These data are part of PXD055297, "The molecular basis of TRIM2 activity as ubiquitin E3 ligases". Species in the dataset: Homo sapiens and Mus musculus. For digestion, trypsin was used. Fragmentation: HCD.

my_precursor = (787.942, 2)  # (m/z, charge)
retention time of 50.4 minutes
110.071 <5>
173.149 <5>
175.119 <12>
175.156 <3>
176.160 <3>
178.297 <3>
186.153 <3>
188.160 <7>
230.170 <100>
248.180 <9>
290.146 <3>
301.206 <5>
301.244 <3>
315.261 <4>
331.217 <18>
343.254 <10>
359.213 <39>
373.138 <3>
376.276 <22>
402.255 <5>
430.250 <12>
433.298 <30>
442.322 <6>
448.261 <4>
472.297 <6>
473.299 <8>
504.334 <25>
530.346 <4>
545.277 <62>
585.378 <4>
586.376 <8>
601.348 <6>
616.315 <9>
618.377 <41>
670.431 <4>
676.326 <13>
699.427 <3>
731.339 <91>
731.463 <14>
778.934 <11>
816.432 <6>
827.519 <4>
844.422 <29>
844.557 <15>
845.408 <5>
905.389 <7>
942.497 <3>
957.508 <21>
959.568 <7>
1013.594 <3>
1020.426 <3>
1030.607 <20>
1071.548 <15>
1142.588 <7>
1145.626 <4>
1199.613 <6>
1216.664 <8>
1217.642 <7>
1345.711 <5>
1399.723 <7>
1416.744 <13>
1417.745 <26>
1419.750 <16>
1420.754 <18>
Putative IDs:
  [+229.1629]-EADADLINAGK[+229.1629], 99%
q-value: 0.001; Specificity: one end was not made by the enzyme; Residues whose order the peaks leave open: none
Fragment matches: {"376.276": "y1", "433.298": "y2", "504.334": "y3", "618.377": "y4", "731.463": "y5", "959.568": "y7", "1030.607": "y8", "1145.626": "y9", "1216.664": "y10", "359.213": "b1", "430.250": "b2", "545.277": "b3", "616.315": "b4", "731.339": "b5", "844.422": "b6", "957.508": "b7", "1071.548": "b8", "1142.588": "b9", "1199.613": "b10", "601.348": "y4-NH3", "827.519": "y6-NH3", "1013.594": "y8-NH3", "331.217": "a1", "402.255": "a2", "816.432": "a6", "778.934": "prec-H2O(2+)", "373.138": "int. ADAD", "230.170": "tag ion"}